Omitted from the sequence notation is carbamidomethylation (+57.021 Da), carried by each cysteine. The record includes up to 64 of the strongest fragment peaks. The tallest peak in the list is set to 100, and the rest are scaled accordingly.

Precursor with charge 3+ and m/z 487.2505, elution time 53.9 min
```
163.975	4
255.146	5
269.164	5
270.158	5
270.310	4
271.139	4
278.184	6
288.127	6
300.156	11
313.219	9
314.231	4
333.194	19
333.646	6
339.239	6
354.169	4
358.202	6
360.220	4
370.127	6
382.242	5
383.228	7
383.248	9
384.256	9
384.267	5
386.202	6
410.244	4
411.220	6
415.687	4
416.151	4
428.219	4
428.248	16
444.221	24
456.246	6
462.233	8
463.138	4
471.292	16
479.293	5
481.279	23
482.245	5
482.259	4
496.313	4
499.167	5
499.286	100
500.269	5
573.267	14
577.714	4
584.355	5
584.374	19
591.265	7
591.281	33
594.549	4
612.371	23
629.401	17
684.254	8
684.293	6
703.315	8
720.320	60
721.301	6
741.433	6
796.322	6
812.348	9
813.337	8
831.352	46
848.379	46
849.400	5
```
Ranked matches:
1. KAIDAIQEEEWK (confidence 99%)
Calculated monoisotopic mass: 1458.7355 Da
Error: -4.0 ppm
Bond coverage: 8 of 11
Neutral mass: 1458.730 Da
Order not shown by the fragments: K1-I3, W11-K12
Peak identities:
```
163.975	4 ?
255.146	5 ?
269.164	5 ?
270.158	5 ?
270.310	4 ?
271.139	4 ?
278.184	6 ?
288.127	6 ?
300.156	11 int. AID
313.219	9 b3+
314.231	4 ?
333.194	19 y2+
333.646	6 ?
339.239	6 ?
354.169	4 ?
358.202	6 ?
360.220	4 ?
370.127	6 ?
382.242	5 ?
383.228	7 ?
383.248	9 ?
384.256	9 ?
384.267	5 ?
386.202	6 ?
410.244	4 b4-H2O+
411.220	6 b4-NH3+
415.687	4 y6-H2O++
416.151	4 ?
428.219	4 ?
428.248	16 b4+
444.221	24 y3-H2O+
456.246	6 ?
462.233	8 y3+
463.138	4 ?
471.292	16 a5+
479.293	5 ?
481.279	23 b5-H2O+
482.245	5 ?
482.259	4 b5-NH3+
496.313	4 ?
499.167	5 ?
499.286	100 b5+
500.269	5 ?
573.267	14 y4-H2O+
577.714	4 ?
584.355	5 ?
584.374	19 a6+
591.265	7 ?
591.281	33 y4+
594.549	4 ?
612.371	23 b6+
629.401	17 ?
684.254	8 ?
684.293	6 ?
703.315	8 ?
720.320	60 y5+
721.301	6 ?
741.433	6 ?
796.322	6 ?
812.348	9 ?
813.337	8 ?
831.352	46 y6-NH3+
848.379	46 y6+
849.400	5 ?
```

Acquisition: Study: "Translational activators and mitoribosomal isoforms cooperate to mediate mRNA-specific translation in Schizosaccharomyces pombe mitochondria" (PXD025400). The sample material stems from Schizosaccharomyces pombe 927. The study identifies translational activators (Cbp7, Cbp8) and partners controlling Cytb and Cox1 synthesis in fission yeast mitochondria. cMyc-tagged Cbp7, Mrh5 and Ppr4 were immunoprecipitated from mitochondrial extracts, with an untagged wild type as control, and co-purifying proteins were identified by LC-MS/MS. Recorded for this sample: material: mitochondria; extract: anti-cMyc immunoprecipitate. Digested with trypsin. Source instrument: timsTOF Pro.